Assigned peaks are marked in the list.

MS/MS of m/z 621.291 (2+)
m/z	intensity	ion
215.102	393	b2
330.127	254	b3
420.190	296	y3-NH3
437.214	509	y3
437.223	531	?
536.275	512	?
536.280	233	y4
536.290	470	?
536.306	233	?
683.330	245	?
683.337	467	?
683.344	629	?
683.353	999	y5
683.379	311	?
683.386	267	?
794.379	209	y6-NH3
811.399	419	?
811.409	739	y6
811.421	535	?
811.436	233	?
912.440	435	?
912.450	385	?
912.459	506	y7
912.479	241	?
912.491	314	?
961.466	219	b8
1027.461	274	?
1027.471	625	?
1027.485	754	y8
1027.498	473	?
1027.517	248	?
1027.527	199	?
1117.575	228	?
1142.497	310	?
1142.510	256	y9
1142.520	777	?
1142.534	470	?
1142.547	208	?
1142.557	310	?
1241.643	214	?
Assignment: VDDTQFVRFD, 0.99
Modified residues: none; Elemental formula: C55H80N14O19; Calculated mass: 1240.5724 Da; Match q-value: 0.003; Neutral mass: 1240.567 Da

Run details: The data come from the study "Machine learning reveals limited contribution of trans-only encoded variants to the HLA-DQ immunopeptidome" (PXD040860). Origin (species): Homo sapiens. Experimental condition: run type: fraction series; strain: IHW09072; material: HLA-homozygous B lymphoblastoid cells; medium: RPMI with 15% fetal bovine serum and sodium pyruvate; extract: HLA-DQ-bound peptides (SPVL3 antibody affinity eluate); fraction: RP-HPLC fraction 21. Prep note: protease digestion skipped. Instrument: TripleTOF 5600.